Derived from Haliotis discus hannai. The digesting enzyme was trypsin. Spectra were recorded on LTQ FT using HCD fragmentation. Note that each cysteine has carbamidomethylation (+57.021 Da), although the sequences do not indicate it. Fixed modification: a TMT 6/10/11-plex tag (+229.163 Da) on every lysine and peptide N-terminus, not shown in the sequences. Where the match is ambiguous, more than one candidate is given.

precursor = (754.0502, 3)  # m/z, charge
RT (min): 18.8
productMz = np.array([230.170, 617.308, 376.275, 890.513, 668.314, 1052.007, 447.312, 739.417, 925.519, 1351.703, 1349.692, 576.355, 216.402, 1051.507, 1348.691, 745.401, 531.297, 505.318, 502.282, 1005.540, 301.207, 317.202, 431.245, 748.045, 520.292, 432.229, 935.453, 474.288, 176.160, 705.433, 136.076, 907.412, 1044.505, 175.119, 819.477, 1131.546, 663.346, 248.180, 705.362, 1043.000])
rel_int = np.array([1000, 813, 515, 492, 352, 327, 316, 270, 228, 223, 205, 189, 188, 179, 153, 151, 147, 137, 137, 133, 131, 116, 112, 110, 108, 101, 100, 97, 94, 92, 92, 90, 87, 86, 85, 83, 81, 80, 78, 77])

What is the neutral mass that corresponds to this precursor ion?
In daltons, 2259.129, from (m/z − 1.00728) × 3.

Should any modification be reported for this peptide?
No reportable modification.

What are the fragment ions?
m/z 136.076: imm Y
m/z 230.170: tag ion
m/z 301.207: b1
m/z 376.275: y1
m/z 447.312: y2
m/z 531.297: b3
m/z 576.355: y3
m/z 663.346: y9 2+
m/z 668.314: b10 2+
m/z 705.362: b5
m/z 739.417: y4
m/z 748.045: prec-H2O 3+
m/z 907.412: b14 2+
m/z 925.519: y6
m/z 935.453: b7

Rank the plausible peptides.
ATESSTEREDSVYEAK, almost certain

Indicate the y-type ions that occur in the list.
y1, y2, y3, y4, y6 and y9.

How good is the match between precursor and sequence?
The calculated value is m/z 754.0497, and the resulting error is +0.7 ppm.